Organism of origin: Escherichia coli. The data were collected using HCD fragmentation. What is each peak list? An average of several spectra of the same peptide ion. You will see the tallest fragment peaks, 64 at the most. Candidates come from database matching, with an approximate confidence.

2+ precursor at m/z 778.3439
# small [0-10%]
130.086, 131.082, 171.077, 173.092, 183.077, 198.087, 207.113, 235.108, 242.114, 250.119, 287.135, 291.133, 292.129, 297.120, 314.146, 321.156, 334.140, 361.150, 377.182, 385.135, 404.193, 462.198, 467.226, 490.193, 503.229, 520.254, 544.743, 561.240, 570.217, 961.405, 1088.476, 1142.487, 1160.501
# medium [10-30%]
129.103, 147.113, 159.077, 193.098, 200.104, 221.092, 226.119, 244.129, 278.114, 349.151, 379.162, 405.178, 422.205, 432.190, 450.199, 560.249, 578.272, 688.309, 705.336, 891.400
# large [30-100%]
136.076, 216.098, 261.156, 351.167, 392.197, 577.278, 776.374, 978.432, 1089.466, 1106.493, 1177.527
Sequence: TGGYAQSDAQGQMNK
Chance of being right: 99%
Lower-ranked matches: none found
Modifications: none | Elemental formula: C62H98N20O25S | Cleavages seen: 13 of 14 | Species: Escherichia coli | Order not shown by the fragments: T1-G2
Peaks accounted for: 147.113 y1, 261.156 y2, 392.197 y3, 520.254 y4, 577.278 y5, 705.336 y6, 776.374 y7, 891.400 y8, 978.432 y9, 1106.493 y10, 1177.527 y11, 159.077 b2, 216.098 b3, 379.162 b4, 450.199 b5, 129.103 y1-H2O, 130.086 y1-NH3, 244.129 y2-NH3, 503.229 y4-NH3, 688.309 y6-NH3, 1088.476 y10-H2O, 1089.466 y10-NH3, 544.743 y10-H2O 2+, 1160.501 y11-NH3, 198.087 b3-H2O, 361.150 b4-H2O, 432.190 b5-H2O, 560.249 b6-H2O, 961.405 b10-H2O, 131.082 a2, 351.167 a4, 422.205 a5, 193.098 GY-CO internal, 200.104 AQ internal, 207.113 YA-CO internal, 221.092 GY internal, 235.108 YA internal, 278.114 GGY internal, 287.135 AQS internal, 292.129 GYA internal, 314.146 QGQ internal, 349.151 GGYA internal, 136.076 imm(Y), 578.272 y5 iso1